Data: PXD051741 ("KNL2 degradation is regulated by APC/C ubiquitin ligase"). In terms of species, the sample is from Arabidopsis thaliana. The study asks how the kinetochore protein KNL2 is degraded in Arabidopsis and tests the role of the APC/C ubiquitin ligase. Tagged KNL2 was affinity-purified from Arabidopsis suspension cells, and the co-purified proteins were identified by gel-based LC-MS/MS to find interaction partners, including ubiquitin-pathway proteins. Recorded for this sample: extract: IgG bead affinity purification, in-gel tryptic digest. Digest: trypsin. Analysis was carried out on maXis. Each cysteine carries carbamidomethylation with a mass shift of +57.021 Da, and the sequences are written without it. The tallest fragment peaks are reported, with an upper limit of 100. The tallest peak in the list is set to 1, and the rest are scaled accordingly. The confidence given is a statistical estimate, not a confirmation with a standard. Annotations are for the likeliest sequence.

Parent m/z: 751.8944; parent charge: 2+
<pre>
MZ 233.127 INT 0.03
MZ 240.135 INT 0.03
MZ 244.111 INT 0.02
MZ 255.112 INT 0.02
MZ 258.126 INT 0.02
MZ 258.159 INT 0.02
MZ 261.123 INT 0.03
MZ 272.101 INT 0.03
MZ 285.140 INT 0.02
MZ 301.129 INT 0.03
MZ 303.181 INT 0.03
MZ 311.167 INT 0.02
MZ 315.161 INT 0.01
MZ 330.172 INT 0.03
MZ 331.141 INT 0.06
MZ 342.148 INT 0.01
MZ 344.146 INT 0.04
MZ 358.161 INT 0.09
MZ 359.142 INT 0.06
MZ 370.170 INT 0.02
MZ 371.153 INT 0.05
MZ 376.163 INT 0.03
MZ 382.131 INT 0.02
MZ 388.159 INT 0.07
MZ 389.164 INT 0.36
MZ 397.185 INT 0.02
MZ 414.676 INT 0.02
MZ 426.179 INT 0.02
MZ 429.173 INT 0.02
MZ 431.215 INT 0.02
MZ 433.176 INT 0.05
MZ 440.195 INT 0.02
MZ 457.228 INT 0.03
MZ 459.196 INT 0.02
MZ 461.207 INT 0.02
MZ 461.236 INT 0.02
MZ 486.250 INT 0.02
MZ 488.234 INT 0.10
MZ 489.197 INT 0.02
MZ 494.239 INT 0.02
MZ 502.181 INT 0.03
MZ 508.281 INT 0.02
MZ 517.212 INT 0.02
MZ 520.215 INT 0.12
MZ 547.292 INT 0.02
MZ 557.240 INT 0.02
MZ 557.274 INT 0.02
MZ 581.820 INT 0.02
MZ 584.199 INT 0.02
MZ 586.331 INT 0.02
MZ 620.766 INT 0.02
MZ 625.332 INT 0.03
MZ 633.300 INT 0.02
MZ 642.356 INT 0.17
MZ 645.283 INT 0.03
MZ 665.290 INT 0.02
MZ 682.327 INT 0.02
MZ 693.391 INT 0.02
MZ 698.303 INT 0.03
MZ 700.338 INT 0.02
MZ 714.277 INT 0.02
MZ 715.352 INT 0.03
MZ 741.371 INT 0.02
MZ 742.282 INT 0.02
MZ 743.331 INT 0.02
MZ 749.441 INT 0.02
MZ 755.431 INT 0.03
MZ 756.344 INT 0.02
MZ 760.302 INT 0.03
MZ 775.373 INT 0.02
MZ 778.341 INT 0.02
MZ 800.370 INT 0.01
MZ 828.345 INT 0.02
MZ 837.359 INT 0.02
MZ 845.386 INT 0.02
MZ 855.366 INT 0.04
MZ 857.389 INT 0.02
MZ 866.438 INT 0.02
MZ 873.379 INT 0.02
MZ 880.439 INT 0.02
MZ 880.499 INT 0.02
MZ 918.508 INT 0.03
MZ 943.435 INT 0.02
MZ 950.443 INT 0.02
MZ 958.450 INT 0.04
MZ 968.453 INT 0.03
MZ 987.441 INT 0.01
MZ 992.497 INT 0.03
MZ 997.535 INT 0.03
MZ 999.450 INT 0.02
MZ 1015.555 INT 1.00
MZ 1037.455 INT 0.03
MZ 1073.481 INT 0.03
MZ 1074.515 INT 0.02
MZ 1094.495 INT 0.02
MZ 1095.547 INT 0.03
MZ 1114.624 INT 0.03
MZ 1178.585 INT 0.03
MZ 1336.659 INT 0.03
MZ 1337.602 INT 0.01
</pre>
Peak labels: y8 (1015.555), b3 (389.164), y5 (642.356), b4 (488.234), b3-H2O (371.153), y8-H2O (997.535), y5-NH3 (625.332), y9 (1114.624), y7 (918.508), y2 (303.181), internal PY-CO (233.127), internal PY (261.123), y8^2 (508.281)
Candidate: MAWVPYIPLEQR
Posterior probability: 99%
Theoretical neutral mass: 1501.7752 Da | Explained intensity: 46% | Cleavages seen: 5 of 11 | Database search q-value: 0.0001 | Neutral mass: 1501.774 Da